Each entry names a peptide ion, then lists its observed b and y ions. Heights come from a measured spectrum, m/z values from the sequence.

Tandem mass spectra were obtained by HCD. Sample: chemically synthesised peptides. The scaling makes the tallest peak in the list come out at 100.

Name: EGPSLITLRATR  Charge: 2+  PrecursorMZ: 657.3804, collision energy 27
175.119 13 y1
187.071 1 b2
347.204 4 y3
371.156 2 b4
472.306 2 y8^2
484.240 3 b5
564.348 6 y10^2
592.859 100 y11^2
597.324 2 b6
717.437 4 y6
830.521 4 y7
943.605 2 y8
967.557 2 b9
1038.594 1 b10
1139.642 9 b11

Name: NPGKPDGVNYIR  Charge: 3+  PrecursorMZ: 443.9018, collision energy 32
175.119 25 y1
212.103 2 b2
226.137 1 y3^2
269.124 2 b3
288.203 20 y2
332.692 1 y5^2
383.198 1 b8^2
397.219 1 b4
451.266 35 y3
467.243 17 y8^2
559.801 4 y10^2
565.309 100 y4
608.328 4 y11^2
664.378 2 y5
666.321 2 b7
721.399 15 y6
765.389 1 b8
836.426 8 y7
933.479 27 y8

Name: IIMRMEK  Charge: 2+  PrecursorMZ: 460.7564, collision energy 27
147.113 16 y1
227.175 16 b2
347.672 2 y5^2
404.214 20 y6^2
407.196 1 y3
694.337 100 y5
774.400 20 b6
807.422 44 y6

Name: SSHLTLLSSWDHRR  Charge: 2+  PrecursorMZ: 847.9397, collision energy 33
175.119 83 y1
312.130 45 b3
425.214 26 b4
468.279 100 y3
526.262 16 b5
639.346 27 b6
752.430 21 b7
1227.600 20 b11

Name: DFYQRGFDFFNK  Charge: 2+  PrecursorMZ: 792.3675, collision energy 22
147.113 15 y1
261.156 33 y2
263.103 4 b2
408.224 17 y3
555.293 89 y4
579.788 3 y9^2
588.759 9 b9^2
661.320 14 y10^2
670.320 8 y5
710.326 7 b5
734.854 96 y11^2
874.409 8 y7
914.416 15 b7
1029.443 100 b8
1176.511 28 b9
1321.632 3 y10
1323.579 39 b10
1437.622 17 b11

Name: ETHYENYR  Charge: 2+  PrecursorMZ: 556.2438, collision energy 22
175.119 2 y1
231.098 3 b2
338.182 2 y2
368.156 15 b3
441.199 100 y6^2
452.225 6 y3
491.723 31 y7^2
531.220 7 b4
581.268 19 y4
660.262 2 b5
744.331 33 y5
774.305 1 b6
881.390 7 y6
937.369 1 b7

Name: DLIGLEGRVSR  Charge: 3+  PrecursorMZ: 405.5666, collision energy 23
175.119 1 y1
229.118 15 b2
287.675 2 y5^2
342.202 2 b3
352.196 2 y6^2
399.224 1 b4
408.738 4 y7^2
437.249 80 y8^2
493.791 100 y9^2
550.333 1 y10^2

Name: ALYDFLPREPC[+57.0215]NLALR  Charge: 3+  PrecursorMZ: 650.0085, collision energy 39
175.119 46 y1
185.128 29 b2
288.203 5 y2
348.192 3 b3
359.240 6 y3
422.229 3 y7^2
463.219 2 b4
472.324 4 y4
564.801 3 y9^2
586.367 6 y5
613.327 88 y10^2
669.869 28 y11^2
743.403 100 y12^2
746.398 4 y6
800.917 51 y13^2
843.451 43 y7
882.448 49 y14^2
887.453 1 b15^2
938.991 2 y15^2
972.493 16 y8
1225.647 1 y10
1476.694 2 b12

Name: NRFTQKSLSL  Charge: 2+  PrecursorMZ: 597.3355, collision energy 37
132.102 14 y1
219.134 49 y2
271.151 23 b2
332.218 2 y3
388.214 4 b6^2
418.220 12 b3
431.730 78 b7^2
488.272 15 b8^2
519.267 37 b4
531.788 5 b9^2
547.345 5 y5
647.326 100 b5
775.421 66 b6
862.453 23 b7
975.537 6 b8
1062.569 2 b9

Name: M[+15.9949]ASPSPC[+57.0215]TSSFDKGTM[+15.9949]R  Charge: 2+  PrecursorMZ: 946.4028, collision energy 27
175.119 7 y1
219.080 70 b2
306.112 29 b3
480.223 14 y4
490.197 16 b5
608.318 29 y5
701.808 45 y12^2
723.345 8 y6
745.324 6 y13^2
793.851 100 y14^2
837.367 74 y15^2
870.414 8 y7
872.885 7 y16^2
957.446 6 y8
1044.478 9 y9
1145.526 10 y10
1284.487 13 b12
1305.556 5 y11
1402.609 54 y12
1412.582 6 b13
1489.641 6 y13
1586.694 34 y14

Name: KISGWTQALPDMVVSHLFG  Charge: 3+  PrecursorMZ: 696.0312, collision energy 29
223.108 15 y2
242.186 4 b2
336.192 3 y3
337.187 1 b6^2
386.240 1 b4
401.216 13 b7^2
436.735 38 b8^2
473.251 11 y4
493.277 12 b9^2
541.803 1 b10^2
551.273 73 y10^2
560.283 19 y5
572.319 11 b5
599.317 3 b11^2
607.816 6 y11^2
659.351 24 y6
664.837 2 b12^2
673.367 7 b6
714.371 2 b13^2
758.420 14 y7
801.425 24 b7
872.462 100 b8
875.951 8 b16^2
879.438 32 y16^2
889.460 13 y8
932.493 17 b17^2
985.547 65 b9
1004.487 8 y9
1101.540 84 y10
1197.626 5 b11
1214.624 2 y11
1328.667 2 b12